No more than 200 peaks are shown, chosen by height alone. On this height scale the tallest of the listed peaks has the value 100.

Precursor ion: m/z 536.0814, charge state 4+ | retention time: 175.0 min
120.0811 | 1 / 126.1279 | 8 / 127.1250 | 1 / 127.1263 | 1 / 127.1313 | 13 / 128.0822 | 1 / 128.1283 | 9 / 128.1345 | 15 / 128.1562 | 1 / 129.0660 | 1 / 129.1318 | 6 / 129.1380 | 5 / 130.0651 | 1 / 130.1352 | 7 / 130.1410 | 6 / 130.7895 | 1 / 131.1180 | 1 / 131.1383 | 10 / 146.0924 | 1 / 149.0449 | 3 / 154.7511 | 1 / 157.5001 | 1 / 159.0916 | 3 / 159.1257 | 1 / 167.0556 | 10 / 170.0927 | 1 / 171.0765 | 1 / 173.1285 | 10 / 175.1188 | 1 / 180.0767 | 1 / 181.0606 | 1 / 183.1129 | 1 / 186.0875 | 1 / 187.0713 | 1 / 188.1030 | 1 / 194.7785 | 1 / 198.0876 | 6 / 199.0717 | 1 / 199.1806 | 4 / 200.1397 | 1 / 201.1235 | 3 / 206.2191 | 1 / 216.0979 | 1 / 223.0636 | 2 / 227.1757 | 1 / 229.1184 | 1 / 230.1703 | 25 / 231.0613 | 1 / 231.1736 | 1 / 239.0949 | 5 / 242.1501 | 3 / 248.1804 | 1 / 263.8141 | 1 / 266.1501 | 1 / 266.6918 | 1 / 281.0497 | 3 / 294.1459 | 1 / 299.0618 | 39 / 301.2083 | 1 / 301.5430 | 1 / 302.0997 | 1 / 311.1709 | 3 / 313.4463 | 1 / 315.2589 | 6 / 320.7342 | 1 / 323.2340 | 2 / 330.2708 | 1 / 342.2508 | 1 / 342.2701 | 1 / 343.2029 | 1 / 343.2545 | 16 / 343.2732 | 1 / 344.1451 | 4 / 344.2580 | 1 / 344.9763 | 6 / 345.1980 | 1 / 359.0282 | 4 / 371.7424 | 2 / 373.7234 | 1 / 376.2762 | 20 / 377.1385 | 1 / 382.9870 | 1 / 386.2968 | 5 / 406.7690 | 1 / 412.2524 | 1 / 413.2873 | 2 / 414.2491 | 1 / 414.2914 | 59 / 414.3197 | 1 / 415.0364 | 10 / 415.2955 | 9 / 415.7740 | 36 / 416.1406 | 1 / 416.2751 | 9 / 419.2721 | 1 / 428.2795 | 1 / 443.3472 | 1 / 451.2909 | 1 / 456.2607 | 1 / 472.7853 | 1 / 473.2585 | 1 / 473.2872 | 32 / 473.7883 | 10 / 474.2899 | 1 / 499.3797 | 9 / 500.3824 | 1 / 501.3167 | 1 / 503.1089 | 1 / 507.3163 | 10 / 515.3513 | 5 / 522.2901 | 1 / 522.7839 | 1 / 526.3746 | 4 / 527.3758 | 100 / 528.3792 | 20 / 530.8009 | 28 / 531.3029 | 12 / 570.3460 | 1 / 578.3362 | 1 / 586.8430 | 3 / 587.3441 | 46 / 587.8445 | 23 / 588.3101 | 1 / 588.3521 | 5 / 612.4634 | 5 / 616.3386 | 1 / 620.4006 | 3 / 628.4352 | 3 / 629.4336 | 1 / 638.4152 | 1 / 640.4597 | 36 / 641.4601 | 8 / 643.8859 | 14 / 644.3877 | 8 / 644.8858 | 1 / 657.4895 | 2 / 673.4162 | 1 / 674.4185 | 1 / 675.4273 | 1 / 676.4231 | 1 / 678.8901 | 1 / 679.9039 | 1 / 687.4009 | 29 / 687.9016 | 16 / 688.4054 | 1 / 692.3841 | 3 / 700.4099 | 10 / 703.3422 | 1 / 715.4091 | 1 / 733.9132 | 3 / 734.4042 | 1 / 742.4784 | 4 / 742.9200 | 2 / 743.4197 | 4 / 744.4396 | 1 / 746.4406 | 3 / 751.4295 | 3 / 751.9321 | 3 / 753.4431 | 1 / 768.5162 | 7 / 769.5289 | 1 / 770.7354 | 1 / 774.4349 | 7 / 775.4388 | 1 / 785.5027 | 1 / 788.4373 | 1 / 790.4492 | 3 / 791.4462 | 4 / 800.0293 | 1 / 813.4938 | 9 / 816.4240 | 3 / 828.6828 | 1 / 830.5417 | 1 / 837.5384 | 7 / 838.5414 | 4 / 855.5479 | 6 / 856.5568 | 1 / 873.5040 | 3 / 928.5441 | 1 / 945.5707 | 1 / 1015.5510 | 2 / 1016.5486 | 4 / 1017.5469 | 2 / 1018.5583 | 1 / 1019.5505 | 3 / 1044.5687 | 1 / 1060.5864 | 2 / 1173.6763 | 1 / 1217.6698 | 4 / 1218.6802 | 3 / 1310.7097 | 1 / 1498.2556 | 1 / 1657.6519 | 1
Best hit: (+229.16)-IALLQSLLDDANLRK(+229.16)
Match probability: 0.99
Modified residues: a TMT 6/10/11-plex tag on the N-terminus and a TMT 6/10/11-plex tag on K15 | Error: -1.0 ppm | Bonds covered: 13 of 14 | Observed mass: 2140.296 Da | Order taken from the database: A11-N12
Peaks accounted for:
ion	m/z
b3	527.3758
b2	414.2914
y8²⁺	587.3441
y5²⁺	415.7740
b4	640.4597
y6²⁺	473.2872
y10²⁺	687.4009
y7²⁺	530.8009
whole tag	230.1703
y8²⁺ M+1	587.8445
y1	376.2762
b3 M+1	528.3792
y10²⁺ M+1	687.9016
b1	343.2545
reporter ion	128.1345
y9²⁺	643.8859
reporter ion	127.1313
y7²⁺ M+1	531.3029
SL-CO internal	173.1285
y6²⁺ M+1	473.7883
reporter ion	131.1383
y5²⁺ M+1	416.2751
a3	499.3797
reporter ion	128.1283
b2 M+1	415.2955
b4 M+1	641.4601
y9²⁺ M+1	644.3877
reporter ion	126.1279
reporter ion	130.1352
b6-H2O	837.5384
b5	768.5162
reporter ion	130.1410
QS-H2O internal	198.0876
b6	855.5479
reporter ion	129.1318
a1	315.2589
y2-NH3	515.3513
reporter ion	129.1380
a2	386.2968
a4	612.4634
LL-CO internal	199.1806
LDD internal	344.1451
y4-NH3	742.4784
b6-H2O M+1	838.5414
y3-NH3	628.4352
y11²⁺	751.4295
LQ internal	242.1501
SL internal	201.1235
y11²⁺ M+1	751.9321
y3²⁺	323.2340
y11-NH3²⁺	742.9200
y4-NH3²⁺	371.7424
y7	1060.5864
b1 M+1	344.2580
y10²⁺ M+2	688.4054
y8	1173.6763
y6	945.5707
y7-NH3²⁺	522.2901
y6-NH3	928.5441
y9²⁺ M+2	644.8858
y10-NH3²⁺	678.8901
QS-CO internal	188.1030
y3-NH3 M+1	629.4336
DD internal	231.0613
y5	830.5417
AN internal	186.0875
a3 M+1	500.3824
b6 M+1	856.5568
reporter ion	127.1263
reporter ion	127.1250
DDAN internal	416.1406
y8-H2O²⁺	578.3362
y6²⁺ M+2	474.2899
LD internal	229.1184
whole tag M+1	231.1736
SL-H2O internal	183.1129
y2²⁺	266.6918
QS internal	216.0979
DDA internal	302.0997
LL internal	227.1757
DA internal	187.0713
Probably co-isolated: (+229.16)-VFESVVVDVLNR, 3+, precursor 535.64. Ions: y1 175.1188, y4 501.3167, y5 616.3386, b4 692.3841, y6 715.4091, b5 791.4462

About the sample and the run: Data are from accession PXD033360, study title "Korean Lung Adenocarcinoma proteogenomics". Species sampled: Homo sapiens. Recorded for this sample: material: lung tissue; clinical group: never-smoker lung adenocarcinoma without EGFR or ALK alteration; extract: tryptic peptides, high-pH reversed-phase fraction, global proteome; fraction: 9. Proteins were subjected to digestion with trypsin. The instrument in this experiment was Q Exactive; ions were fragmented by HCD.